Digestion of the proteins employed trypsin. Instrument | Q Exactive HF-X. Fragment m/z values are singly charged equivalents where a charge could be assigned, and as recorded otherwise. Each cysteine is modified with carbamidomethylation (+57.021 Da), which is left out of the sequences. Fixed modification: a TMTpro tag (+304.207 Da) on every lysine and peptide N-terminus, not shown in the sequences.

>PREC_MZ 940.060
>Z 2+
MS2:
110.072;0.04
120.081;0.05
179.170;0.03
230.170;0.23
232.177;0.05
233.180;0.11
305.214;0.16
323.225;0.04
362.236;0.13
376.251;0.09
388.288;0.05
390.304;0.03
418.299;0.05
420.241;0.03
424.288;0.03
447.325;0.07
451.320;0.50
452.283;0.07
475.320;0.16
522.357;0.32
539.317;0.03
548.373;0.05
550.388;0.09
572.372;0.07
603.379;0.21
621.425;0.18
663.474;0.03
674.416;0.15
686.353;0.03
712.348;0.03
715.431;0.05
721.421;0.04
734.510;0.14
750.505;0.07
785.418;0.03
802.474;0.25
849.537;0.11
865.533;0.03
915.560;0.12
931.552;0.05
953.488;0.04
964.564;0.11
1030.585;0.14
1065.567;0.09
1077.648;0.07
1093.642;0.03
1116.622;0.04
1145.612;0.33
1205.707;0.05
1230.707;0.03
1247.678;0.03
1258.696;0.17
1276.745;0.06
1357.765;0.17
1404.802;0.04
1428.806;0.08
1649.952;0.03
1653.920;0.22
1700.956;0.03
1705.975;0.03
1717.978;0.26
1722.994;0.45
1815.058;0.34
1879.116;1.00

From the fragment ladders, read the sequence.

For precursor m/z 940.060 and charge 2+: neutral mass 1878.105 Da.

In the y series, reading runs from the C-terminus and begins at water plus a proton (19.018):
y1 451.320: +432.302 = K(+304.21)
y2 522.357: +71.037 = A
y3 621.425: +99.068 = V
y4 734.510: +113.085 = L/I
y5 849.537: +115.027 = D
y6 964.564: +115.027 = D
y7 1077.648: +113.084 = L/I
y8 1205.707: +128.059 = Q
y9 1276.745: +71.038 = A
y10 1404.802: +128.057 = Q
Subtract the last y ion from the whole peptide (MH+): 474.31 = a gap (could be A + V, or G + L/I, after taking off the terminal +304.21, in either order)

b ladder as read from the N-terminus, with a proton (1.007) as the base:
b1 362.236: +361.229 = G with the terminal +304.21
b2 475.320: +113.084 = L/I
b3 603.379: +128.059 = Q
b4 674.416: +71.037 = A
b5 802.474: +128.058 = Q
b6 915.560: +113.086 = L/I
b7 1030.585: +115.025 = D
b8 1145.612: +115.027 = D
b9 1258.696: +113.084 = L/I
b10 1357.765: +99.069 = V
b11 1428.806: +71.041 = A
Final b -> MH+ less water: 432.30 = K(+304.21)

Record: peptide GIQAQIDDIVAK, matched; mass 1878.107 Da, calculated. Telling L from I takes more than these masses.

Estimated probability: 0.99
What each peak is: precursor (1879.116), y1 (451.320), b8 (1145.612), y2 (522.357), b5 (802.474), b3 (603.379), y3 (621.425), b9 (1258.696), b10 (1357.765), intact tag (305.214), b2 (475.320), b4 (674.416), y4 (734.510), b7 (1030.585), b1 (362.236), b6 (915.560), y6 (964.564), y5 (849.537), b11 (1428.806), y7 (1077.648), a2 (447.325), y9 (1276.745), y8 (1205.707), precursor-NH3^2 (931.552), y10 (1404.802), a9 (1230.707)